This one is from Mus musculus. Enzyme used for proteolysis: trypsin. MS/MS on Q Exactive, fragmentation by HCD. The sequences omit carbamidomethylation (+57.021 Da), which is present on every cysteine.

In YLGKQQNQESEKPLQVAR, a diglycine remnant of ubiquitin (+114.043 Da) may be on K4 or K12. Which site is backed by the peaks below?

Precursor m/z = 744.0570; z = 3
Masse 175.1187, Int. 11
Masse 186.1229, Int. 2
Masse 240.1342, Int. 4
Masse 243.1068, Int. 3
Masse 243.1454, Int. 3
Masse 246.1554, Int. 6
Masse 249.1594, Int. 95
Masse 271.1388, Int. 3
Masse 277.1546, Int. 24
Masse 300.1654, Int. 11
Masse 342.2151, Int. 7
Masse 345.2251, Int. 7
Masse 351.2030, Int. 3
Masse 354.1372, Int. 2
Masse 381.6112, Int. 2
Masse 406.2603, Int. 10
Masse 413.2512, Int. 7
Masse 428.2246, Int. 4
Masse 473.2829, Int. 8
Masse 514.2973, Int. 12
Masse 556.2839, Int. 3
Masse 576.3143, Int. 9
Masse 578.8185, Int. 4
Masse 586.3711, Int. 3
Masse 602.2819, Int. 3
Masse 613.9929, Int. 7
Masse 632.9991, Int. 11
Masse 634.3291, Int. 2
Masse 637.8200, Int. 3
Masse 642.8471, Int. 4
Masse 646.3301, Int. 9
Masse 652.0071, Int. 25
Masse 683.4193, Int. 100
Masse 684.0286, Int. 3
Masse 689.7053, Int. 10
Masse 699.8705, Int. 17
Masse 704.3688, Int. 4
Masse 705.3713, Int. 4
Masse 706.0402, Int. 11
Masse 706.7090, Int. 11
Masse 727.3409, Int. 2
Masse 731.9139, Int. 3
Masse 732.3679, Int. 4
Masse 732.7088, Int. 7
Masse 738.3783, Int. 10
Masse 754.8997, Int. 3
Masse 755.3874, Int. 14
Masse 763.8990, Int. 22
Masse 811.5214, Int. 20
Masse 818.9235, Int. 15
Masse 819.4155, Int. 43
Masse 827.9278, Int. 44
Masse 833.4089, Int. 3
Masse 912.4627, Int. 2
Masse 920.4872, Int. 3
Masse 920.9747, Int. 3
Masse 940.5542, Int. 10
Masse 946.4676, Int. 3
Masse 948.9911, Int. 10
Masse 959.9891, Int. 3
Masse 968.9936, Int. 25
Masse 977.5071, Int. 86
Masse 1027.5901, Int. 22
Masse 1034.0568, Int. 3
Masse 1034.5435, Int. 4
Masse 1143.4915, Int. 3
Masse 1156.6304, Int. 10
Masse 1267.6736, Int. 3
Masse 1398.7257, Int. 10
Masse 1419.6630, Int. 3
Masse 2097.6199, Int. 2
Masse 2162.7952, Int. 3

It is K4, and not K12, that fits y13²⁺ at 763.8990, y14²⁺ at 827.9278 and y9 at 1027.5901. It sits on K4: YLGK(+114.04)QQNQESEKPLQVAR.

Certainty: confident, 99%
Matched peaks:
y1: 175.1187
int. QN: 243.1068
y2: 246.1554
a2: 249.1594
b2: 277.1546
int. GK(+114.04): 300.1654
y6²⁺: 342.2151
y3: 345.2251
y7²⁺: 406.2603
int. LGK(+114.04): 413.2512
int. GK(+114.04)Q: 428.2246
y4: 473.2829
y9²⁺: 514.2973
int. GK(+114.04)QQ: 556.2839
b4: 576.3143
y10²⁺: 578.8185
y5: 586.3711
y15³⁺: 632.9991
y11-NH3²⁺: 634.3291
y11²⁺: 642.8471
y16³⁺: 652.0071
y6: 683.4193
y17³⁺: 689.7053
y12²⁺: 699.8705
b5: 704.3688
parent-NH3³⁺: 738.3783
y13-H2O²⁺: 754.8997
y13-NH3²⁺: 755.3874
y13²⁺: 763.8990
y7: 811.5214
y14-H2O²⁺: 818.9235
y14-NH3²⁺: 819.4155
y14²⁺: 827.9278
y8: 940.5542
b7: 946.4676
y15²⁺: 948.9911
y16-NH3²⁺: 968.9936
y16²⁺: 977.5071
y9: 1027.5901
y17²⁺: 1034.0568
y10: 1156.6304
y11-NH3: 1267.6736
y12: 1398.7257
b11: 1419.6630